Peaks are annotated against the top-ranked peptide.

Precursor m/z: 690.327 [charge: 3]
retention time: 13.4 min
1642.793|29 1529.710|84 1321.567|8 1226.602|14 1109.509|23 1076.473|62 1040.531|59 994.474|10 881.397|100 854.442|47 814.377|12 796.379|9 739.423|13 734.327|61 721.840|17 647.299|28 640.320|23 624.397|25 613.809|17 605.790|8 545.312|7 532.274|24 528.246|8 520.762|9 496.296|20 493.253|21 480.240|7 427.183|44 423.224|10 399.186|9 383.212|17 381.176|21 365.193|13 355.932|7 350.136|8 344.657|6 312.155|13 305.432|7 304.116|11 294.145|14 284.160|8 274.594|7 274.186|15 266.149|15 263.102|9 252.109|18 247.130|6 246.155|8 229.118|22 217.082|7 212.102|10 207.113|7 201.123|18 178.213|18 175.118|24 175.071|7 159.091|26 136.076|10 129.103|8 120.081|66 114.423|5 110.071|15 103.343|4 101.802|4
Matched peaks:
175.118,y1 +R
246.155,y2 +A
383.212,y3 +H
496.296,y4 +L
624.397,y5 +K
739.423,y6 +D
854.442,y7 +D
1040.531,y8 +W
520.762,y8²⁺
1226.602,y9 +W
613.809,y9²⁺
721.840,y11²⁺ +SE
1529.710,y12 +S
1642.793,y13 +L
312.155,b3 +[-17.0265]-QSL
427.183,b4 +D
294.145,b3-H2O
284.160,a3
399.186,a4
304.116,SSE internal
110.071,imm(H)
159.091,imm(W)
Proposed peptide: [-17.0265]-QSLDLSSEWWDDKLHAR
Confidence: weak
Not ruled out: [-17.0265]-QSLDISSEWWDDKLHAR [weak]

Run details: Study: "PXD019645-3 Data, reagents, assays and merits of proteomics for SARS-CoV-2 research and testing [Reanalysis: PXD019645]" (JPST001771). enzyme=trypsin. Which instrument? Orbitrap Fusion Lumos.